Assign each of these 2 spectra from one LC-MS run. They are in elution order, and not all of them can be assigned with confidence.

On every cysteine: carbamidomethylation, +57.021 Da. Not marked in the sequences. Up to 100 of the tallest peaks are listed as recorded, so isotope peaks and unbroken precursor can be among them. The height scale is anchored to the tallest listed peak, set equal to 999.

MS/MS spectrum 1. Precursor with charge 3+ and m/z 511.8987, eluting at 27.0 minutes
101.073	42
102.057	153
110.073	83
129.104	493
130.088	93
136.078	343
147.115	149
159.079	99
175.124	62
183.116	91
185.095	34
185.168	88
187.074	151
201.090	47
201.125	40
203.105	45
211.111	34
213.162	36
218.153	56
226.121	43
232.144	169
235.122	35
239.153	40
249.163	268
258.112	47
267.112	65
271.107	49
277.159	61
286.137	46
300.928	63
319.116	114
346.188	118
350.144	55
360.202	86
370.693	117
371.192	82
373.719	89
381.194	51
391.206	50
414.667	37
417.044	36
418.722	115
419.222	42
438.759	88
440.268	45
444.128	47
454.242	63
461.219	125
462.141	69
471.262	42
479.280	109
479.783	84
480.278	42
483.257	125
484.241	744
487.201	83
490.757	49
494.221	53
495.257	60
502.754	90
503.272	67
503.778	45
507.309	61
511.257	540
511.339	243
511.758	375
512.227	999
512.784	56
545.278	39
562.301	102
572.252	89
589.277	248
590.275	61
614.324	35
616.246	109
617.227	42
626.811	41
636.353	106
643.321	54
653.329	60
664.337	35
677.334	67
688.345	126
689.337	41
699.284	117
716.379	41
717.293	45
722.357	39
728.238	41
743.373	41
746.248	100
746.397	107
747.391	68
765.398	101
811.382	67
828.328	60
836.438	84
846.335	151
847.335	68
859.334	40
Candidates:
1. HEGYETEVQN(+0.98)NGR, likely, 80%
2. HEGYETEVQNN(+0.98)GR, unlikely, 15%
Too few site-determining ions to place the modification firmly.
Observed mass: 1532.674 Da
Peak assignments (best match):
136.078,imm Y
589.277,y5
232.144,y2
102.057,imm E
846.335,b7
688.345,y6
461.219,y4
346.188,y3
699.284,b6-H2O
616.246,b5
572.252,y5-NH3
487.201,b4
110.073,imm H
847.335,b7 M+1
267.112,b2
175.124,y1
590.275,y5 M+1
828.328,b7-H2O
350.144,b6-H2O(2+)
717.293,b6
101.073,imm Q
414.667,b7-H2O(2+)

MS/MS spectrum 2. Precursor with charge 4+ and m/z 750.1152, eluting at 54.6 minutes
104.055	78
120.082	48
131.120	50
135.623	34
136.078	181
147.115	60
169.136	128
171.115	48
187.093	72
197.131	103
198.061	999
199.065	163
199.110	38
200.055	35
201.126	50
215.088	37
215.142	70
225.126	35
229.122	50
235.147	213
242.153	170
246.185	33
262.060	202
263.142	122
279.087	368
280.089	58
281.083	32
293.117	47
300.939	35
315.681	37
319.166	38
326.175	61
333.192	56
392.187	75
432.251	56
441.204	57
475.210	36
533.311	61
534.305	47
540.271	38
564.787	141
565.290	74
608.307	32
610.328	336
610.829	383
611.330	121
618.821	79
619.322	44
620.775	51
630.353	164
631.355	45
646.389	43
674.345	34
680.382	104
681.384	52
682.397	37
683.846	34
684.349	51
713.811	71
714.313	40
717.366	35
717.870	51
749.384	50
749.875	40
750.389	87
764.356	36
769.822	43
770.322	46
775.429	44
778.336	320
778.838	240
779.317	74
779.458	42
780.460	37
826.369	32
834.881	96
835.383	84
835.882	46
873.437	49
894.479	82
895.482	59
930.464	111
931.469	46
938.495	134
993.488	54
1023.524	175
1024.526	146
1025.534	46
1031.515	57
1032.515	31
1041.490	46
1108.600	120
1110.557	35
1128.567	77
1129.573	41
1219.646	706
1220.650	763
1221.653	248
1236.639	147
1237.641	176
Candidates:
1. NNGGGHANHSFFWEILSPTGGGEPTGEVK as its M+1 isotope, confident, 99%
Calculated mass: 2995.3849 Da; Explained intensity: 20%; Observed mass: 2996.432 Da (M+1 peak)
Peak assignments:
778.336,b14(2+)
778.838,b14(2+) M+1
630.353,y6
564.787,y12(2+)
930.464,y10
834.881,b15(2+)
835.383,b15(2+) M+1
1128.567,y12
565.290,y12(2+) M+1
713.811,b13(2+)
147.115,y1
1031.515,y11
432.251,y4
620.775,b12(2+)
873.437,y9
120.082,imm F
770.322,b14-NH3(2+) M+1
835.882,b15(2+) M+2
931.469,y10 M+1
631.355,y6 M+1
769.822,b14-NH3(2+)
1129.573,y12 M+1
714.313,b13(2+) M+1
315.681,y6(2+)
1110.557,y12-H2O
246.185,y2
608.307,y13(2+)
826.369,b15-NH3(2+)
1032.515,y11 M+1

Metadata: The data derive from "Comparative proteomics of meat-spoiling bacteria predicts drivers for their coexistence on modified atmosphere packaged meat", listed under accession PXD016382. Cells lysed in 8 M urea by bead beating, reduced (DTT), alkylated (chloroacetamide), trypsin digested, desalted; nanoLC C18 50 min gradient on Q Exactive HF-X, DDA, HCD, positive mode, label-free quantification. The sample: material: bacterial cells; medium: meat simulation medium; time: exponential growth phase. The digestion used trypsin. These are HCD spectra acquired on Q Exactive HF-X.